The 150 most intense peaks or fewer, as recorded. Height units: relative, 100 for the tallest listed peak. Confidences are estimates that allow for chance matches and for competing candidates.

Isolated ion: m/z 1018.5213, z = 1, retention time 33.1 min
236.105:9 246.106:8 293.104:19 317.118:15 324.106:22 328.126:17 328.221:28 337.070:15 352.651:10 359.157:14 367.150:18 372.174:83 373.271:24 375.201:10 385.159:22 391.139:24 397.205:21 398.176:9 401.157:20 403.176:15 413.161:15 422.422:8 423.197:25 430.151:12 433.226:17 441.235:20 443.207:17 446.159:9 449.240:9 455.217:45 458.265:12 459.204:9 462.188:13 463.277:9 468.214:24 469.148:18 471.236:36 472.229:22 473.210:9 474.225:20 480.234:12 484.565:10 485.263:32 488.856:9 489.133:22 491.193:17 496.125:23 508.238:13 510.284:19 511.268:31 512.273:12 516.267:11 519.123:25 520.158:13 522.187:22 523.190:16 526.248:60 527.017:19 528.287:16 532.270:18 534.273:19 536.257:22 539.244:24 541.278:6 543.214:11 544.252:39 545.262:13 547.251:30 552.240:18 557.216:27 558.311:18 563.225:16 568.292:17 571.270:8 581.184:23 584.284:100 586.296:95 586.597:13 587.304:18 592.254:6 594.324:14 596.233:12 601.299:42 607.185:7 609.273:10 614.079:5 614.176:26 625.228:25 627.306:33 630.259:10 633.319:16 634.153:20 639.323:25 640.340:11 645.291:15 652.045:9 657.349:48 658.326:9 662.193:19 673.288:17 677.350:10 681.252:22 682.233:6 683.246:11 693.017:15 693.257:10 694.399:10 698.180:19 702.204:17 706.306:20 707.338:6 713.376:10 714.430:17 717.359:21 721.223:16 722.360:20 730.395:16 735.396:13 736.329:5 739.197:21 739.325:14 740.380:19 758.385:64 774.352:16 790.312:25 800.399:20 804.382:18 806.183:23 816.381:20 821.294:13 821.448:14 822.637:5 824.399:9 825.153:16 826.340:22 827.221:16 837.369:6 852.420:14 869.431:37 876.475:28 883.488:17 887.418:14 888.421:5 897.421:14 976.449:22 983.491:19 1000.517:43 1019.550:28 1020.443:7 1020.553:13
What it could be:
1) LEEITATEI (prob. 0.99)
Modifications: none; Elemental formula: C44H75N9O18; Monoisotopic mass: 1017.5230 Da; Error: -8.8 ppm; Matched intensity: 20%; Protein's organism: Homo sapiens; Measured neutral mass: 1017.514 Da; Order taken from the database: L1-E3
Assigned peaks: [(586.30, "b(5)"), (372.17, "b(3)"), (758.39, "b(7)"), (657.35, "b(6)"), (1000.52, "precursor-H2O"), (869.43, "b(8)-H2O"), (485.26, "b(4)"), (639.32, "b(6)-H2O"), (740.38, "b(7)-H2O"), (534.27, "y(5)"), (587.30, "b(5) 13C"), (558.31, "a(5)"), (433.23, "y(4)"), (568.29, "b(5)-H2O"), (730.40, "a(7)"), (403.18, "int TATE"), (887.42, "b(8)"), (516.27, "y(5)-H2O"), (888.42, "b(8) 13C")]

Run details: The analysed material came from Homo sapiens. Sample conditions: material: pleural effusion cells; clinical group: epithelioid malignant pleural mesothelioma; extract: HLA class I peptides (W6/32 immunoprecipitation). No protease was used to prepare these peptides. Data acquired on Bruker Daltonics timsTOF series.